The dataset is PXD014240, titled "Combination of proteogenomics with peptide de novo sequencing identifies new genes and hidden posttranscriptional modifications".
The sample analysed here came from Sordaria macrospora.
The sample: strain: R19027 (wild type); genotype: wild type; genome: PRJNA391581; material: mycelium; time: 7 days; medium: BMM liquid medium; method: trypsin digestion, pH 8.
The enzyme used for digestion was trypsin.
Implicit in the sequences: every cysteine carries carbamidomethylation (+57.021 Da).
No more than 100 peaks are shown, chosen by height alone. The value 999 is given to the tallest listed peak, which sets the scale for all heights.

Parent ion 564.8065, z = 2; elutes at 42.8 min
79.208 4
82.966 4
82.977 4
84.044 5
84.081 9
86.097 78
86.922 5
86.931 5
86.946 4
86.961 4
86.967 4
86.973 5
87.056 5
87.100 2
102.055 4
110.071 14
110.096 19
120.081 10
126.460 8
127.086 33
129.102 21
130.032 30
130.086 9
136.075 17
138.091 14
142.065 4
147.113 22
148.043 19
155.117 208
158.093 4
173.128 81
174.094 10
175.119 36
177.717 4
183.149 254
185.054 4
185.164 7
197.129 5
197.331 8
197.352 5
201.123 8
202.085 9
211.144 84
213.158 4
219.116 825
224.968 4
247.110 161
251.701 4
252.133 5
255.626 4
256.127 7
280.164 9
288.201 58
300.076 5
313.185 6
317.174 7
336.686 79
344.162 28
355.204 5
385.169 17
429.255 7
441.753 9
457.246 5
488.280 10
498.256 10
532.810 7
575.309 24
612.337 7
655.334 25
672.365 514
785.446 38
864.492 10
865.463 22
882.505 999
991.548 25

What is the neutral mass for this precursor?
From (m/z − 1.00728) × 2 we get 1127.598 Da.

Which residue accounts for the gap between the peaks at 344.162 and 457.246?
Delta = 113.084; match: leucine or isoleucine (L/I) (residue mass 113.084).

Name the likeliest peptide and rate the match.
M[+15.9949]VPIPSAELR
Reliability: near certain
Could also be: none found

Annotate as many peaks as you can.
mz,ion
84.04,Imm-E-H2O
86.10,Imm-L/I
102.06,Imm-E
158.09,y1-NH3
175.12,y1
183.15,int(PI-CO)
197.13,int(VP)
211.14,int(PI)
219.12,a2
247.11,b2
256.13,int(PSA)
280.16,b3-CH4SO
288.20,y2
336.69,y6++
344.16,b3
385.17,int(PSAE)
441.75,y8++
457.25,b4
488.28,y4
498.26,int(PSAEL)
532.81,prec-CH4SO++
575.31,y5
655.33,y6-NH3
672.37,y6
785.45,y7
864.49,y8-H2O
882.51,y8

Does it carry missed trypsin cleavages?
Count: 0.

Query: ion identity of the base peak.
m/z 882.505 = y8; the last 8 residues (PIPSAELR), charge 1+.

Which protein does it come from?
Guanine nucleotide-exchange factor SEC12 (SMACR_06448, A0A8S8ZIM4), residues 1 to 10.